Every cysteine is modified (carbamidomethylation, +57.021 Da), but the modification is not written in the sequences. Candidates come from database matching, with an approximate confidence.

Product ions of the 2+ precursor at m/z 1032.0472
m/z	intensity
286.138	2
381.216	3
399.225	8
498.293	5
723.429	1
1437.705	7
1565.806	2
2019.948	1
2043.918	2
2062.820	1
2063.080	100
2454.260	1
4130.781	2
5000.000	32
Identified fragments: y13 = 1437.705, y14 = 1565.806, b3 = 286.138, b4 = 399.225, b5 = 498.293, b7 = 723.429, b4-H2O = 381.216, p = 2063.080
Suggested sequence: [Acetyl]-AATLVKPPNSTYTFASQPK (fairly confident, 90%)
Modified residues: acetylation on the N-terminus
Chemical formula: C94H147N23O29
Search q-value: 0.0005
Precursor neutral mass: 2062.080 Da

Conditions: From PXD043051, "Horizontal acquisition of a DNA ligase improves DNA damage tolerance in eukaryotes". Sample origin: Adineta vaga. Sample conditions: material: whole animal soluble protein extract. The digest was prepared with trypsin. What were the spectra measured on? timsTOF Pro.